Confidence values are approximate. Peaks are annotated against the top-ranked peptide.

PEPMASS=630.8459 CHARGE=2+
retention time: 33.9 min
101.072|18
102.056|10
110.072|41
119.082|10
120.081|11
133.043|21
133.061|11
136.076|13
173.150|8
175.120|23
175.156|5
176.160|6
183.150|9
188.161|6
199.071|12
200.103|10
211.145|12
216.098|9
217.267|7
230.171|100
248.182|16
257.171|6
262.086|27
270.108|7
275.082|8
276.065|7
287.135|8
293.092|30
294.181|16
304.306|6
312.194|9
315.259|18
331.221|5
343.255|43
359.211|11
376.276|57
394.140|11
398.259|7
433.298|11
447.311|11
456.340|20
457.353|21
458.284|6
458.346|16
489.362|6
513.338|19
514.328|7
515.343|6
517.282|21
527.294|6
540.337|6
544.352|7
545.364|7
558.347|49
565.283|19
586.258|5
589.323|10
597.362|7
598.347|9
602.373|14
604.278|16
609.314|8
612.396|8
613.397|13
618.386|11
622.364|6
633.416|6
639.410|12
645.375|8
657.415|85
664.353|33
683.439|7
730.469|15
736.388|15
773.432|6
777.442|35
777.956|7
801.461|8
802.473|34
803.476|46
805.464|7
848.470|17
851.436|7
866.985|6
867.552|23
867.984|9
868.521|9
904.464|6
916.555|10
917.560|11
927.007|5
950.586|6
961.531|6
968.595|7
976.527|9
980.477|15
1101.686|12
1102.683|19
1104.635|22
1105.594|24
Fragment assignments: 101.072 [Q immonium] | 133.043 [C(cam) immonium] | 133.061 [y1] | 230.171 [tag ion] | 275.082 [y2-H2O] | 276.065 [y2-NH3] | 293.092 [y2] | 394.140 [y3] | 540.337 [b3-H2O] | 558.347 [b3] | 604.278 [y5] | 639.410 [b4-H2O] | 657.415 [b4] | 867.552 [b6] | 950.586 [b7-H2O] | 968.595 [b7]
Proposed peptide: [TMT6plex]-VQTVPLTC[Carbamidomethyl]N [98%]
Mods: a TMT 6/10/11-plex tag on the N-terminus and carbamidomethylation on C8; Elemental formula: C51[13C]4H94N13[15N]O17S; Calculated mass: 1259.6747 Da; Mass error: +2.0 ppm; Explained intensity: 27%; Measured neutral mass: 1259.677 Da; Cleavage: one end was not made by the enzyme

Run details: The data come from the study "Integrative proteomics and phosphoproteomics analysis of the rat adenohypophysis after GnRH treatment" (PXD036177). Taxonomy: Rattus norvegicus. Experimental condition: material: adenohypophysis; multiplexed conditions: negative control and GnRH (gonadorelin) treated. Proteins were digested with trypsin. Instrument and fragmentation method: Q Exactive HF, HCD.